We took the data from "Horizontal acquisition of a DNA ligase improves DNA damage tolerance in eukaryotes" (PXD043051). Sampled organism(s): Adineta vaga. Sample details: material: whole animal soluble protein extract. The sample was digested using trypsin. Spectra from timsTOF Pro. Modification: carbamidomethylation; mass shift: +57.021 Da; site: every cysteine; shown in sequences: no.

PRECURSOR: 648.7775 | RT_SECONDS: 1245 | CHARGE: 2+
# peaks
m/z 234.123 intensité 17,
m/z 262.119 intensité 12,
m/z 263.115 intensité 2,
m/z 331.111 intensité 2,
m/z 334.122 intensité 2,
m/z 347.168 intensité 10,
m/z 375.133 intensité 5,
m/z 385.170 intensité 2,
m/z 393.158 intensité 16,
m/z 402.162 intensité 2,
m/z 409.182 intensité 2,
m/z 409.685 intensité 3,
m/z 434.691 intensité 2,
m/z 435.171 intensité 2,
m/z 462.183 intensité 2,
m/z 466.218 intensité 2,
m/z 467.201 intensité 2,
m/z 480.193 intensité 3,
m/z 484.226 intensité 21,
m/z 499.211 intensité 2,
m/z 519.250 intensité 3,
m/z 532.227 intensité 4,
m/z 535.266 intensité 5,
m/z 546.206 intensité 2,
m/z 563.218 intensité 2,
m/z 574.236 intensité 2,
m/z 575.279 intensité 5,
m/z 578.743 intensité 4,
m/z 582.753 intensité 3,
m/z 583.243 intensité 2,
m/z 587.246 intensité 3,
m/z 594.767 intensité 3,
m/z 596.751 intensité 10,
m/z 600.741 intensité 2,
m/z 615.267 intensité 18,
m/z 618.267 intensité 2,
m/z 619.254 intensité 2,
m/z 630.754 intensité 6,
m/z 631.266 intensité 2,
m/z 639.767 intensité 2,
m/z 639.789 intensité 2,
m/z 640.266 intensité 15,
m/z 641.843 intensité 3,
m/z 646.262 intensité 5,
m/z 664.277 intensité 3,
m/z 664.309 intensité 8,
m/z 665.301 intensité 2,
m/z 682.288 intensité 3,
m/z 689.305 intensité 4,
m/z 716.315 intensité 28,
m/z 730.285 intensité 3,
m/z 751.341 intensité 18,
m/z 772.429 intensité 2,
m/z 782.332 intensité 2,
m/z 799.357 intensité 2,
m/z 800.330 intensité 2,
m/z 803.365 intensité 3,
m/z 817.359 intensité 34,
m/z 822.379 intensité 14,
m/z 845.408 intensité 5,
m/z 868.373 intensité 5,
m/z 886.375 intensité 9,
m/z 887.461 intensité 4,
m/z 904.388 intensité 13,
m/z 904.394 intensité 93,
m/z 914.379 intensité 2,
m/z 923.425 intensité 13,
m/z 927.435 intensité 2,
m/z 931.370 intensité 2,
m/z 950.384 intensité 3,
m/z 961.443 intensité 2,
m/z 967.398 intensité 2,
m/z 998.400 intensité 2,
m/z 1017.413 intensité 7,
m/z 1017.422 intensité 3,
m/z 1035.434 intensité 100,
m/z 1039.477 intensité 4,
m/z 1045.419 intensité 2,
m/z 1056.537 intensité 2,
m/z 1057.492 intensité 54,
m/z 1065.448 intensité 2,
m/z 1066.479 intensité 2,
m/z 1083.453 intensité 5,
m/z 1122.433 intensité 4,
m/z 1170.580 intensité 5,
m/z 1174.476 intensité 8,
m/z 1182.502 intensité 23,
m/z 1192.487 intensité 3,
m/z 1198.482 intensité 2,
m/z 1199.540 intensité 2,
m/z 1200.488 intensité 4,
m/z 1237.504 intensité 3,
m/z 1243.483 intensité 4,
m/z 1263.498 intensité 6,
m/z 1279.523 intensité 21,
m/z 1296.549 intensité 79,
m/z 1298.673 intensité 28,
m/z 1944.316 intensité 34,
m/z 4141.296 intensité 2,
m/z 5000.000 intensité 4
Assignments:
1035.434 y9
904.394 y8
1296.549 precursor
817.359 y7
716.315 y6
1182.502 y10
484.226 y4
615.267 y5
234.123 a2
393.158 b3
640.266 precursor-NH3(2+)
262.119 b2
347.168 y3
886.375 y8-H2O
1122.433 b10
480.193 b4
950.384 b8
664.277 b6-H2O
582.753 y10-H2O(2+)
682.288 b6
1017.422 y9-H2O
583.243 y10-NH3(2+)
467.201 y4-NH3
639.767 precursor-H2O(2+)
800.330 y7-NH3
466.218 y4-H2O
462.183 b4-H2O
799.357 y7-H2O
409.182 y7(2+)
Rank 1: NFMSTTMHGDR
Assignment confidence: 0.99
Close rivals: none
Formula: C52H81N17O18S2
Error: +1.4 ppm
Intensity explained: 56%
Measured neutral mass: 1295.540 Da
Stretches of unproven order: G9-D10